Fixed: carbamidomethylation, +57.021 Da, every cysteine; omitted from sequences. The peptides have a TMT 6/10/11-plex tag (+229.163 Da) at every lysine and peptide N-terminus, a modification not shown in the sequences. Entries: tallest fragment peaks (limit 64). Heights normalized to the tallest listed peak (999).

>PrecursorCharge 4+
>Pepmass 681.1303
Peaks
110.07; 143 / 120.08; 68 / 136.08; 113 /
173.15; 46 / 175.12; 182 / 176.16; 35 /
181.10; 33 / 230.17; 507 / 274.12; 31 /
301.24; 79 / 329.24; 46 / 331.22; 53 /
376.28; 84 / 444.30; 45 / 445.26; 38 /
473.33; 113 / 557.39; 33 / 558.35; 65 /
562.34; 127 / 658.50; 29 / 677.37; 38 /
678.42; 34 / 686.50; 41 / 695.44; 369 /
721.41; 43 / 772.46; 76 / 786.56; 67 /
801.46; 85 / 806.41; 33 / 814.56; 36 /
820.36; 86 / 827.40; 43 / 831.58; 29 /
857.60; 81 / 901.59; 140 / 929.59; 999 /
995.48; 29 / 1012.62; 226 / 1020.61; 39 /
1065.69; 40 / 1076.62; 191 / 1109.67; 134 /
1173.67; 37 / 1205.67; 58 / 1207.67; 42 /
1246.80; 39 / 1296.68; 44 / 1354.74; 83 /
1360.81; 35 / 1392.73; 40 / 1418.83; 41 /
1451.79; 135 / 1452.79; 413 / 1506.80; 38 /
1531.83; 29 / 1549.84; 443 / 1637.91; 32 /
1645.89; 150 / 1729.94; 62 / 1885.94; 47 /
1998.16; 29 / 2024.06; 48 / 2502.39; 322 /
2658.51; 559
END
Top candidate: VKQDM[+15.9949]PPPGGYGPIDYKR
Conf.: 99%
Chemical formula: C115[13C]12H200N27[15N]3O33S
Theoretical neutral mass: 2720.4928 Da
Mass error: -0.3 ppm
Matched intensity: 50%
Protein's organism: Homo sapiens
Precursor neutral mass: 2720.492 Da
Annotated peaks:
- 136.08: Y immonium
- 175.12: y1
- 230.17: intact tag
- 301.24: a1
- 329.24: b1
- 658.50: a2
- 678.42: y3-NH3
- 686.50: b2
- 695.44: y3
- 786.56: a3
- 814.56: b3
- 901.59: a4
- 929.59: b4
- 1012.62: b5-CH4SO
- 1020.61: y6
- 1076.62: b5
- 1109.67: b6-CH4SO
- 1173.67: b6
- 1354.74: y10
- 1360.81: b9-CH4SO
- 1451.79: y11
- 1531.83: y12-NH3
- 1637.91: b12-CH4SO
- 1645.89: y13

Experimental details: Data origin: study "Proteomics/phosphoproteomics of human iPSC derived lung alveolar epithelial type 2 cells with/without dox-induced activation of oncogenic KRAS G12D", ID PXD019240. The sample was sourced from Homo sapiens. Recorded for this sample: strain: iPSC line with NKX2-1 GFP and SFTPC tdTomato reporters; material: iPSC-derived alveolar epithelial type 2 cells; genotype: doxycycline-inducible KRAS G12D in AAVS1; extract: whole proteome; tmt mix: doxycycline vs vehicle. Protease used: trypsin. Tandem mass spectra were obtained on Q Exactive HF-X. Multiply charged fragments may be listed at their singly charged m/z, since the data were charge-deconvoluted.